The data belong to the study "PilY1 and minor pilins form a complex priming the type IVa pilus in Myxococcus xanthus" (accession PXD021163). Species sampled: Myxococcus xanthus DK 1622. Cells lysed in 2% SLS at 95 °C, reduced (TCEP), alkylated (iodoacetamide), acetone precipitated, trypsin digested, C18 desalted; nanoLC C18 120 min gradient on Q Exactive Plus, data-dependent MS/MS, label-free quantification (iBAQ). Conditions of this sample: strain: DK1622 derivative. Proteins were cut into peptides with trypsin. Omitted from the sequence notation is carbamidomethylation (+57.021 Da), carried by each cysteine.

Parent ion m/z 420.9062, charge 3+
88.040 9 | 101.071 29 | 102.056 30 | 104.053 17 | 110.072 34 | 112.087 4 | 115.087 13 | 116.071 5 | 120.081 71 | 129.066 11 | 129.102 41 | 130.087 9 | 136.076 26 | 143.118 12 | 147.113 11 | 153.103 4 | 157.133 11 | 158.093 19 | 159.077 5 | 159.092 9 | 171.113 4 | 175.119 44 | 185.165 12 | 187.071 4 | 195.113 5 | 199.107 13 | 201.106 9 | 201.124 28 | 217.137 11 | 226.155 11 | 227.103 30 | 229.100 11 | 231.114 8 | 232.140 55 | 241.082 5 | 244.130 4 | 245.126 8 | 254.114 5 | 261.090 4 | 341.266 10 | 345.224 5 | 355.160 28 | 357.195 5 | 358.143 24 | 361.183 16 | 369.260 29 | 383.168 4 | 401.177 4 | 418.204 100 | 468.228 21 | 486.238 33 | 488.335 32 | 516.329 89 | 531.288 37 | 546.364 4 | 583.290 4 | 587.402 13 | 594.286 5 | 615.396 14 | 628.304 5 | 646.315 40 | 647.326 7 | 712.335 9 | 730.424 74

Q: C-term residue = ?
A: R, arginine.

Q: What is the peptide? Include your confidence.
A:
  RLVFVDLGEGR	0.99

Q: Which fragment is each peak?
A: {"Imm-D": 88.04, "Imm-E": 102.06, "Imm-R-NH3": 112.09, "Imm-F": 120.08, "int LG-CO": 143.12, "y1-NH3": 158.09, "int GE-CO": 159.08, "int LG": 171.11, "y1": 175.12, "int GE": 187.07, "y2": 232.14, "a3": 341.27, "y3": 361.18, "b3": 369.26, "y4-NH3": 401.18, "y4": 418.20, "a4": 488.34, "b4": 516.33, "y5": 531.29, "a5": 587.40, "b5": 615.40, "y6-H2O": 628.30, "y6": 646.32, "b6": 730.42}

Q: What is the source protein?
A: Cation efflux system protein CusB (MXAN_0989, Q1DDM3), residues 327 to 337.

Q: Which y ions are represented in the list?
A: y1, y2, y3, y4, y5 and y6.

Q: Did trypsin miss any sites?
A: No cut occurred after R1, so the count is 1.